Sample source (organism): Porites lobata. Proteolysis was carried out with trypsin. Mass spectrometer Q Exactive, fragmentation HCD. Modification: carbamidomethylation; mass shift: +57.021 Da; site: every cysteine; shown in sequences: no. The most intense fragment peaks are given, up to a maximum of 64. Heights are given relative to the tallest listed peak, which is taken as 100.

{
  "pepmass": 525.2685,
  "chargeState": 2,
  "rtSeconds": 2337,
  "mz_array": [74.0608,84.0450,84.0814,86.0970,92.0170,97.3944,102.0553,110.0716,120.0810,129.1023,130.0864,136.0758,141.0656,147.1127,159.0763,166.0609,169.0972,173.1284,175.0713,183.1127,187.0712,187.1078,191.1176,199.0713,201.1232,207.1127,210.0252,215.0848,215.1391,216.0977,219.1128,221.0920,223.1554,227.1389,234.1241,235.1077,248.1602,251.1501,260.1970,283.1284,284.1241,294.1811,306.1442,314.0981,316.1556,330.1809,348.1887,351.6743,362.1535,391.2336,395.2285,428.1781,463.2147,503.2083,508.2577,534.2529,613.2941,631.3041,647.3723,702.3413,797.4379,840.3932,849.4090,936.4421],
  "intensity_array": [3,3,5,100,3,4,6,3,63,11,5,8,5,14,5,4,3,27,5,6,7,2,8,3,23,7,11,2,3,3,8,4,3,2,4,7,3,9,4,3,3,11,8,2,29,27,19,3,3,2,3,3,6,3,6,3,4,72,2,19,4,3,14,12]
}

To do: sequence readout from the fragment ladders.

The precursor appears at m/z 525.2685 with charge 2+; its neutral mass is 1048.522 Da.

y-ion ladder, read starting at the C-terminus, from H2O plus a proton (19.018):
y1 147.1127: +128.0949 = K
y(n) 463.2147: +316.1020 = a gap that this step does not resolve
y(n) 534.2529: +71.0382 = A
y(n) 631.3041: +97.0512 = P
y(n) 849.4090: +218.1049 = a gap (could be A + F, in either order)
y(n) 936.4421: +87.0331 = S
Interval from the last y ion to the full peptide (MH+): 113.09 = L/I

From a start of one proton (1.007), the b ions read from the N-terminal end:
b2 201.1232: +200.1159 = a gap (could be L/I + S, or T + V, in either order)
b3 348.1887: +147.0655 = F
b(n) 702.3413: +354.1526 = a gap that this step does not resolve

From b 348.1887, y 631.3041 and the neutral mass: 71.04 = A
From b 702.3413, y 463.2147 and the neutral mass: 115.02 = D
From b 702.3413, y 147.1127 and the neutral mass: 201.08 = a gap (could be N + S, in either order)

What the steps support is LSFAPAD[201.08]K; they leave the rest open. Leu and Ile weigh the same, so both are written L.

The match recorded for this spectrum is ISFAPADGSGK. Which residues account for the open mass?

GSG weighs 201.075, for the gap of 201.08.
The peptide's calculated mass is 1048.519 Da.

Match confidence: 99%
Labelled peaks:
147.11	y1
463.21	y5
534.25	y6
631.30	y7
316.16	y7²⁺
351.67	y8²⁺
849.41	y9
936.44	y10
201.12	b2
348.19	b3
702.34	b7
129.10	y1-H2O
130.09	y1-NH3
187.11	y2-NH3
613.29	y7-H2O
183.11	b2-H2O
330.18	b3-H2O
173.13	a2
159.08	int AD-CO
169.10	int AP
187.07	int AD
191.12	int FA-CO
207.11	int SF-CO
219.11	int FA
235.11	int SF
284.12	int PAD
306.14	int SFA
428.18	int PADGS
84.08	immonium K-NH3
86.10	immonium L/I
120.08	immonium F